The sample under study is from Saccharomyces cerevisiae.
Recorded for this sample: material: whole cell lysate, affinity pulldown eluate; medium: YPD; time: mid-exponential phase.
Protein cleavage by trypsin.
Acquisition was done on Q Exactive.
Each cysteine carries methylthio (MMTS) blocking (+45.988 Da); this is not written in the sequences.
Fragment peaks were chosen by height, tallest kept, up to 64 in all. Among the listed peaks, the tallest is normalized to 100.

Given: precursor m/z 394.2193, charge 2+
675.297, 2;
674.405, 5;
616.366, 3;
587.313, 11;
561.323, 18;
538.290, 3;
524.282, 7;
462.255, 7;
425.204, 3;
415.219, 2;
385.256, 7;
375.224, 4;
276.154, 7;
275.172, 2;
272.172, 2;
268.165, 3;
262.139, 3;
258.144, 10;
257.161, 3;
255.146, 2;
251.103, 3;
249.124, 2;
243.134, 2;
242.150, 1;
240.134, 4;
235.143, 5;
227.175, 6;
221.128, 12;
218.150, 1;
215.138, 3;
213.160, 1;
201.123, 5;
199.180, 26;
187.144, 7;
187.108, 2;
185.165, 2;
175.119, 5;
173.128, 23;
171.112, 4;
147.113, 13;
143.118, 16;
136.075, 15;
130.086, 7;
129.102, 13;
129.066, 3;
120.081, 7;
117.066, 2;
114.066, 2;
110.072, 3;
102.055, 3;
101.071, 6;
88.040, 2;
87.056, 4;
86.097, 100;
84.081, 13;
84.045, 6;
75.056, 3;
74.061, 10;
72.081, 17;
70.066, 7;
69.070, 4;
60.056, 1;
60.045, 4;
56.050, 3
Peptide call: SLSDLPR - fairly high, 90%
PTMs: none | Elemental formula: C33H58N10O12 | Monoisotopic mass: 786.4236 Da | Organism: Saccharomyces cerevisiae | Precursor neutral mass: 786.424 Da | Residues the ladder does not order: S1-L2, S3-D4
Matched peaks: a1+ = 60.045, imm(P) = 70.066, imm(L/I) = 86.097, imm(D) = 88.040, a2+ = 173.128, y1+ = 175.119, b2+ = 201.123, y2-NH3+ = 255.146, y2+ = 272.172, y3+ = 385.256, y5+ = 587.313